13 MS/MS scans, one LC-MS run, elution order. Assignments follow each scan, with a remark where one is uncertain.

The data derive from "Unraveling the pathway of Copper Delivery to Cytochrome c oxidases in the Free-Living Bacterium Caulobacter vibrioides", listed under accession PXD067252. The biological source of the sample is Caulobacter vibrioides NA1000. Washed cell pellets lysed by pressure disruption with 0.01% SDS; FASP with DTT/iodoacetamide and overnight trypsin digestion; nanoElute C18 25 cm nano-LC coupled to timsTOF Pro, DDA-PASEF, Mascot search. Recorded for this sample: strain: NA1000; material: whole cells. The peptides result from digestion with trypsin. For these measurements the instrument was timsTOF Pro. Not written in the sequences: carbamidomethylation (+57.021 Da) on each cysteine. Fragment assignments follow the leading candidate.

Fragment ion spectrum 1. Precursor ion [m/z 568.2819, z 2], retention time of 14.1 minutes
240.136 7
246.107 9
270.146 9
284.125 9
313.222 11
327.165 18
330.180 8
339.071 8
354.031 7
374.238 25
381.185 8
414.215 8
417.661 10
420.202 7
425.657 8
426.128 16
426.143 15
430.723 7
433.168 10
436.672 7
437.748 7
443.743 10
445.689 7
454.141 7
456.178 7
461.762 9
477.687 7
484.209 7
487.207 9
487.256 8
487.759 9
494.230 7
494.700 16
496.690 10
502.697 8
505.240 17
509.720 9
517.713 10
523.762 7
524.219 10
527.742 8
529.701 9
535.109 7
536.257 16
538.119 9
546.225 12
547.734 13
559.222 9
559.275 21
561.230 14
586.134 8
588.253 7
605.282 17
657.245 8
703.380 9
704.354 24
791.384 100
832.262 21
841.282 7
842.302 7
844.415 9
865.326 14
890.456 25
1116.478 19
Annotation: 246.107 = b(3); 327.165 = b(4)-H2O; 559.275 = prec-H2O²⁺; 588.253 = y(5)-NH3; 605.282 = y(5); 704.354 = y(6); 791.384 = y(7); 890.456 = y(8)
Peptide call: SGTVSVNEQSK
Probability correct: 90%

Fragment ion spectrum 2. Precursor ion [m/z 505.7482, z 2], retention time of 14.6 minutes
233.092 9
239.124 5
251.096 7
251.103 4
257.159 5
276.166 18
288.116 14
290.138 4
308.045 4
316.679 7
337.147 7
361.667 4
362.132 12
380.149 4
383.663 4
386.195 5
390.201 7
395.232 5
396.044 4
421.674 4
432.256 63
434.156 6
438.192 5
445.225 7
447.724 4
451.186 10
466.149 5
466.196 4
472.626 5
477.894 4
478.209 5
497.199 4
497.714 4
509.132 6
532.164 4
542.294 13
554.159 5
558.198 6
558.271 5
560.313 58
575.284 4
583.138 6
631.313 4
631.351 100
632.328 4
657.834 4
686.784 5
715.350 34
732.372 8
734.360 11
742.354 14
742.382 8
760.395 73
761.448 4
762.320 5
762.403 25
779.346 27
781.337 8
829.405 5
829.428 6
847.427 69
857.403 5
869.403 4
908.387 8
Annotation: 233.092 = b(2)-H2O; 251.103 = b(2); 276.166 = y(2); 288.116 = int SEA; 362.132 = b(3)-H2O; 380.149 = b(3); 432.256 = y(4); 451.186 = b(4); 560.313 = y(5); 631.351 = y(6); 742.382 = y(7)-H2O; 760.395 = y(7); 829.405 = y(8)-H2O; 847.427 = y(8)
Peptide call: YSEAQGVTR
Probability correct: 99%

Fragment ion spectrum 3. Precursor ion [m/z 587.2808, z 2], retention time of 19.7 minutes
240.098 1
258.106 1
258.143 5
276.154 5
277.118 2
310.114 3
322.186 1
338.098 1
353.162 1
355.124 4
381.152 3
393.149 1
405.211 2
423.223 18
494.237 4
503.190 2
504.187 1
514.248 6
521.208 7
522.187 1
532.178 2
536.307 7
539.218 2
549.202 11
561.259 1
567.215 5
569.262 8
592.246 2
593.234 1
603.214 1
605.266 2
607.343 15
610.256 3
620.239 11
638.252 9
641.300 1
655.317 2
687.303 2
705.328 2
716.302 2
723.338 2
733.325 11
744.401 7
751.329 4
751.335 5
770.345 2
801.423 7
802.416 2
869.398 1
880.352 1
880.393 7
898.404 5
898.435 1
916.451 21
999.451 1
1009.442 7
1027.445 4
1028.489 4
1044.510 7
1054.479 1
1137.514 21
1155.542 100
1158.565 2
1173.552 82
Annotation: 240.098 = b(2)-H2O; 258.106 = b(2); 258.143 = y(2)-H2O; 276.154 = y(2); 310.114 = int DGH; 322.186 = int HAI; 355.124 = b(3)-H2O; 381.152 = int DGHA; 405.211 = y(3)-H2O; 423.223 = y(3); 514.248 = y(9)-NH3²⁺; 536.307 = y(4); 539.218 = a(5); 549.202 = b(5)-H2O; 567.215 = b(5); 607.343 = y(5); 610.256 = a(6); 620.239 = b(6)-H2O; 638.252 = b(6); 723.338 = a(7); 733.325 = b(7)-H2O; 744.401 = y(6); 751.335 = b(7); 801.423 = y(7); 880.393 = b(8)-H2O; 898.404 = b(8); 898.435 = y(8)-H2O; 916.451 = y(8); 999.451 = a(9); 1009.442 = b(9)-H2O; 1027.445 = b(9); 1044.510 = y(9); 1173.552 = prec
Peptide call: EQDGHAIFEK
Probability correct: 99%

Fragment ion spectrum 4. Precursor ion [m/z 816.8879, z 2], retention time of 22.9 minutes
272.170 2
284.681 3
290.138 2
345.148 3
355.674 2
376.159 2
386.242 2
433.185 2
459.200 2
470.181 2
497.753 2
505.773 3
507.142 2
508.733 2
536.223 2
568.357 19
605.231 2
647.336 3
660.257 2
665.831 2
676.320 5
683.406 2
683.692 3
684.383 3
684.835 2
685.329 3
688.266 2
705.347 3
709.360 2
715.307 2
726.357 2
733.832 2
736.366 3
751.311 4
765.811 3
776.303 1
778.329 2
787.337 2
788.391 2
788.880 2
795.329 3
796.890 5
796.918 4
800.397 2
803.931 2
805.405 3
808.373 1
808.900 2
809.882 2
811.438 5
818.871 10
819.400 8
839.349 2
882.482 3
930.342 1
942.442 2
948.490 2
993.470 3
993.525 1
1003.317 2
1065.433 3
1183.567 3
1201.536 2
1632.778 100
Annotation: 272.170 = y(2); 433.185 = b(3)-H2O; 505.773 = y(9)²⁺; 568.357 = y(5); 605.231 = b(5)-H2O; 676.320 = y(12)-NH3²⁺; 684.835 = y(12)²⁺; 726.357 = y(13)-H2O²⁺; 751.311 = b(6); 808.373 = prec-NH3²⁺; 811.438 = y(7); 882.482 = y(8); 993.525 = y(9)-NH3; 1065.433 = b(9); 1632.778 = prec
Peptide call: YTWGDQAQDPAKPR
Probability correct: 90%

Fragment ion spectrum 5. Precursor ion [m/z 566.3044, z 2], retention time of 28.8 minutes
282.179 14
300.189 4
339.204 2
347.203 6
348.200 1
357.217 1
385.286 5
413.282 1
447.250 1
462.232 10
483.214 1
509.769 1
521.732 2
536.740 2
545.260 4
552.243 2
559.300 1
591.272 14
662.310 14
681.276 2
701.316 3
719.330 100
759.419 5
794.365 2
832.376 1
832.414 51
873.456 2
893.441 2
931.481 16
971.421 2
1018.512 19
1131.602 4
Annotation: 282.179 = b(3)-H2O; 300.189 = b(3); 347.203 = y(3); 462.232 = y(4); 591.272 = y(5); 662.310 = y(6); 701.316 = y(7)-H2O; 719.330 = y(7); 832.414 = y(8); 931.481 = y(9); 1018.512 = y(10); 1131.602 = prec
Peptide call: ISVLGAEDATR
Probability correct: 99%

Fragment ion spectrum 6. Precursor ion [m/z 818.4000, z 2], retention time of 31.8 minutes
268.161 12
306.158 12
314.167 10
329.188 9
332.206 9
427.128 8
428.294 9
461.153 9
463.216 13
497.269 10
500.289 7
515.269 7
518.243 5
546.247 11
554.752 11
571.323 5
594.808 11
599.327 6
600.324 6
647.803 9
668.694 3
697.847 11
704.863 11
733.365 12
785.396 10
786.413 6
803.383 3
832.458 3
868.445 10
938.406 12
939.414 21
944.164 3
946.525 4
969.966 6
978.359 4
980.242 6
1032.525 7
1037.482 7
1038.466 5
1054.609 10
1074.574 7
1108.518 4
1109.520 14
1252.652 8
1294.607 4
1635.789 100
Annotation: 329.188 = y(3); 546.247 = y(11)-NH3²⁺; 554.752 = y(11)²⁺; 571.323 = a(5); 599.327 = b(5); 647.803 = y(12)²⁺; 938.406 = y(9); 1037.482 = y(10); 1108.518 = y(11); 1294.607 = y(12); 1635.789 = prec
Peptide call: ELVWAVGNHDADGPR
Probability correct: 90%

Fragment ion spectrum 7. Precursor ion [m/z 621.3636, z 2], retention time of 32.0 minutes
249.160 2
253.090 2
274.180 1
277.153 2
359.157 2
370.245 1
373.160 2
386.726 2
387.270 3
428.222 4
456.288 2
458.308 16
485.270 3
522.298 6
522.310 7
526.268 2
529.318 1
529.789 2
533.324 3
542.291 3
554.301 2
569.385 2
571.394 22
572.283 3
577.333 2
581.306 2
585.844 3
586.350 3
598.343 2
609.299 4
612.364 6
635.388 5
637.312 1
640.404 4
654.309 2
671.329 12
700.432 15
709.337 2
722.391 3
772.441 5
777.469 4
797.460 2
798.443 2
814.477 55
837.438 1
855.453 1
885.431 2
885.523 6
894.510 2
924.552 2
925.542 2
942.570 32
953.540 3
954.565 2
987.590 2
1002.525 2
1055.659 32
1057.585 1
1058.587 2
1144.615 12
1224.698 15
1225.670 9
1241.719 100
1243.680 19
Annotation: 370.245 = y(3)-NH3; 387.270 = y(3); 458.308 = y(4); 485.270 = int LKNE; 542.291 = b(5); 571.394 = y(5); 577.333 = y(10)-NH3²⁺; 585.844 = y(10)²⁺; 586.350 = y(10)²⁺+i; 612.364 = prec-H2O²⁺; 654.309 = b(6)-NH3; 671.329 = b(6); 700.432 = y(6); 814.477 = y(7); 837.438 = b(8)-H2O; 855.453 = b(8); 924.552 = y(8)-H2O; 925.542 = y(8)-NH3; 942.570 = y(8); 1055.659 = y(9); 1241.719 = prec
Peptide call: ADLKNEIALVR
Probability correct: 99%
Probably mixed in: VSGDLHLYIAR, charge 2, m/z 622.34; its peaks: 359.157 = b(4); 522.298 = y(4); 609.299 = b(6); 635.388 = y(5); 772.441 = y(6); 885.523 = y(7); 1144.615 = y(10)

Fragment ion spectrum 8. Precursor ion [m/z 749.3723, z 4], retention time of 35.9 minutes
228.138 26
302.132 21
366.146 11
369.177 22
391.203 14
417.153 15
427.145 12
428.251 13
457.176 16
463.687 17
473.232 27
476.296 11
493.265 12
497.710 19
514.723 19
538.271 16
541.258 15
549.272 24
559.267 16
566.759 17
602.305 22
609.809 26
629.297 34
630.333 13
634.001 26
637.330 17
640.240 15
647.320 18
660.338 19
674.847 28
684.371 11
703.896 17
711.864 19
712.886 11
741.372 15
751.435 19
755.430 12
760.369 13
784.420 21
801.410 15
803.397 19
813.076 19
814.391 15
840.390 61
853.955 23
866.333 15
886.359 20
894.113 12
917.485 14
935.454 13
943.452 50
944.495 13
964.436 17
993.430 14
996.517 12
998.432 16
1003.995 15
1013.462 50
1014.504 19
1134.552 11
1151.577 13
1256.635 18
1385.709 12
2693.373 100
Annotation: 302.132 = b(3); 391.203 = y(7)-H2O²⁺; 476.296 = int IKPH; 541.258 = b(6)-H2O; 549.272 = y(11)-H2O²⁺; 559.267 = b(6); 629.297 = y(5); 943.452 = y(9); 964.436 = y(17)²⁺; 1014.504 = y(10); 2693.373 = y(25)
Peptide call: DSVGSLAVIKPHEVNWM[Oxidation]TAGSGITHSER
Probability correct: 60%

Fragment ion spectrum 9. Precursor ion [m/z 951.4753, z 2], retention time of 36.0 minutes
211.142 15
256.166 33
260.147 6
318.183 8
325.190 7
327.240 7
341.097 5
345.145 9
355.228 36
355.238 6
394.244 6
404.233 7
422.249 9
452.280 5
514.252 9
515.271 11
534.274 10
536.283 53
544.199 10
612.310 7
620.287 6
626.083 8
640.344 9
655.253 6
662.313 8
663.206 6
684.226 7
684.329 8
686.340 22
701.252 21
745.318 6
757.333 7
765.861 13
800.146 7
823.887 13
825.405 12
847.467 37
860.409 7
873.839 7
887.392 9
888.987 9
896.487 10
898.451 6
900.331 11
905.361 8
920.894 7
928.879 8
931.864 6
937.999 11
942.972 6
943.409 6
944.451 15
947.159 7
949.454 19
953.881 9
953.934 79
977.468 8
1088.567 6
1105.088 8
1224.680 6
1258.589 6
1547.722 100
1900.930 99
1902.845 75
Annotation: 256.166 = b(3); 327.240 = a(4); 355.238 = b(4); 452.280 = b(5); 515.271 = y(9)-H2O²⁺; 536.283 = y(4); 612.310 = b(6); 701.252 = int PCENAE; 765.861 = y(13)-NH3²⁺; 823.887 = y(14)²⁺; 847.467 = y(7); 942.972 = prec-NH3²⁺; 1547.722 = y(13)
Peptide call: ALAVPCENAEPLTPYTR
Probability correct: 90%

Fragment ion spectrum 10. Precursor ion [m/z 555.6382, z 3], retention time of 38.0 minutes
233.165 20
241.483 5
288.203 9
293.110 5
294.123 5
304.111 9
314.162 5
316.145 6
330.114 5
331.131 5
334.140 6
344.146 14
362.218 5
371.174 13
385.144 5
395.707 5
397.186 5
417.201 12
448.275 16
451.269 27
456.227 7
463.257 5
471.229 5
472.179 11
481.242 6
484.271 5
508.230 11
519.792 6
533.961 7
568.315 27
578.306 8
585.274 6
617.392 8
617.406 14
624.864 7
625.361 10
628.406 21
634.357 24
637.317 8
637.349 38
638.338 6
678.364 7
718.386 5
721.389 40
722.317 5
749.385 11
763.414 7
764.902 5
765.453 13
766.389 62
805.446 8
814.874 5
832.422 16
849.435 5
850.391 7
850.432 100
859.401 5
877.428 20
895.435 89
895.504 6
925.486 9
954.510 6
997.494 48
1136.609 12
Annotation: 304.111 = b(3); 417.201 = b(4); 463.257 = y(8)²⁺; 519.792 = y(9)²⁺; 568.315 = y(10)²⁺; 624.864 = y(11)²⁺; 625.361 = y(11)²⁺+i; 628.406 = y(6); 765.453 = y(7); 925.486 = y(8)
Peptide call: TSDLIPLCHPLALSK
Probability correct: 90%

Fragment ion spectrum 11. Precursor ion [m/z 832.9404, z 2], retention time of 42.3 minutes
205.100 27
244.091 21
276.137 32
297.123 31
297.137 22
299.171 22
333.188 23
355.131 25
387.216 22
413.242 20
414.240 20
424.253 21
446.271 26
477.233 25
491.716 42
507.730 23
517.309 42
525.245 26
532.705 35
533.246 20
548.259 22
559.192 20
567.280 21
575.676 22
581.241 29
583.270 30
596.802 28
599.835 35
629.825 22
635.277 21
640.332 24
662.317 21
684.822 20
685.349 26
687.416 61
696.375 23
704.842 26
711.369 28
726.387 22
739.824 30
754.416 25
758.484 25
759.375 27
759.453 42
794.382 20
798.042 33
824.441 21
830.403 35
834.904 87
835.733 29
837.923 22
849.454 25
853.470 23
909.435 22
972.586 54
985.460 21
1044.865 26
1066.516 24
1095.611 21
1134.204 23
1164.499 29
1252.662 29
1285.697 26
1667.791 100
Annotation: 205.100 = b(2); 276.137 = b(3); 333.188 = y(3); 446.271 = y(4); 517.309 = y(5); 687.416 = y(7); 824.441 = prec-NH3²⁺; 972.586 = y(10)
Peptide call: GFAVGCTTLAGLALASR
Probability correct: 90%

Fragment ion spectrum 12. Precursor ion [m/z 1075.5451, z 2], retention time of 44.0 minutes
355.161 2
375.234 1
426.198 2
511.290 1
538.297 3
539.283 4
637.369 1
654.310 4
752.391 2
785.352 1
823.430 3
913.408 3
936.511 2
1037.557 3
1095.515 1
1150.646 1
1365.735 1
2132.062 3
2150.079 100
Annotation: 355.161 = b(4); 375.234 = y(3); 426.198 = b(5); 511.290 = a(6); 538.297 = y(4); 539.283 = b(6); 637.369 = y(5); 654.310 = b(7); 752.391 = y(6); 785.352 = b(8); 823.430 = y(7); 913.408 = b(9); 936.511 = y(8); 1037.557 = y(9); 1095.515 = b(11)-H2O; 1150.646 = y(10); 1365.735 = y(12); 2150.079 = prec
Peptide call: APADAIDMQSLTLADVYVTR
Probability correct: 99%

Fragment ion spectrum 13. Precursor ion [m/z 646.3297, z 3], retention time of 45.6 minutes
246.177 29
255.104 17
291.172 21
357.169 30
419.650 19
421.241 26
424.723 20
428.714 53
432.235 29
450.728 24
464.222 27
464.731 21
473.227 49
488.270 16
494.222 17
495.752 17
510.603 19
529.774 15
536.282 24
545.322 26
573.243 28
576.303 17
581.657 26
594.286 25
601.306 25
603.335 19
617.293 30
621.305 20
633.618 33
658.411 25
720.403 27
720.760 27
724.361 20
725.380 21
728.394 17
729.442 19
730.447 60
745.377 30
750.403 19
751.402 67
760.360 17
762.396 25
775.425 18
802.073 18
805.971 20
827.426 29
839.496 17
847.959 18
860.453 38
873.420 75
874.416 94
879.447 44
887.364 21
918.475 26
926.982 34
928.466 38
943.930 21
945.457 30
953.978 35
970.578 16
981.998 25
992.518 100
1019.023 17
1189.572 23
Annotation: 428.714 = b(7)-H2O²⁺; 464.222 = b(8)-H2O²⁺; 473.227 = b(8)²⁺; 529.774 = b(9)²⁺; 594.286 = b(10)²⁺; 603.335 = y(5); 750.403 = y(6); 874.416 = b(7); 879.447 = y(7); 945.457 = b(8); 992.518 = y(8)
Peptide call: AFDRPWTALEFDDLLK
Probability correct: 90%